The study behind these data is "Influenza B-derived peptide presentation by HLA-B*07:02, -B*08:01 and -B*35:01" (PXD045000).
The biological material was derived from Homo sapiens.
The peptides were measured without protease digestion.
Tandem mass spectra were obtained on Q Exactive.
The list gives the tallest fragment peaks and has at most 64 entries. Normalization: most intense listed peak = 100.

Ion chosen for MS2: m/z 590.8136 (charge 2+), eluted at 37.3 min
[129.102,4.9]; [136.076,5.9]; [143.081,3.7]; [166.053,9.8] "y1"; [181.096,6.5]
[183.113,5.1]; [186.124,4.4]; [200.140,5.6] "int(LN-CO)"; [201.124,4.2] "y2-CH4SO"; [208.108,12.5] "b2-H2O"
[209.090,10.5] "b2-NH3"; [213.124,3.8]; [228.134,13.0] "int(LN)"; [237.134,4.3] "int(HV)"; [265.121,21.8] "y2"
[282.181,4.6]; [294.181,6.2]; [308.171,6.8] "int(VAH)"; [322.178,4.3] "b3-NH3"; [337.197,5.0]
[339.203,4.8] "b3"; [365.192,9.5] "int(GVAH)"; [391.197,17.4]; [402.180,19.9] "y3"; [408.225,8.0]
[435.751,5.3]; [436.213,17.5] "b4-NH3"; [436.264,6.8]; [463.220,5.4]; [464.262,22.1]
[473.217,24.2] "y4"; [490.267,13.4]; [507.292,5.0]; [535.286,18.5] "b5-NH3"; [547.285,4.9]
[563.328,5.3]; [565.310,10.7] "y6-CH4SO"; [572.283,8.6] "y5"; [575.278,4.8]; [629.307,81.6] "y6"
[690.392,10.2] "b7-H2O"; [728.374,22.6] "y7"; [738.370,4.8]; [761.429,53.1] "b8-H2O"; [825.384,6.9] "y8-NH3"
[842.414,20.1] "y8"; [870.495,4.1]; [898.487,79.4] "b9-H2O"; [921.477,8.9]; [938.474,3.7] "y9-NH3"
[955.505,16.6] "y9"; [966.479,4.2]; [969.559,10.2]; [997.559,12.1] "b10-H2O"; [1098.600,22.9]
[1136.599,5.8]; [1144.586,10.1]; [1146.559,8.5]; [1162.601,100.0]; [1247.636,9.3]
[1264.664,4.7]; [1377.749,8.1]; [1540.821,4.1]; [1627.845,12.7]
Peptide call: QPLNVGVAHVM(+15.99)
Reliability: very strong
Could also be: none
Chemical formula: C51H85N15O15S; Precursor error: +4.8 ppm; Bonds covered: 9 of 10; Source protein: Homeodomain-interacting protein kinase 2 (HIPK2, Q9H2X6); Protein positions: 781-791; Measured neutral mass: 1179.613 Da; Residues the ladder does not order: Q1-P2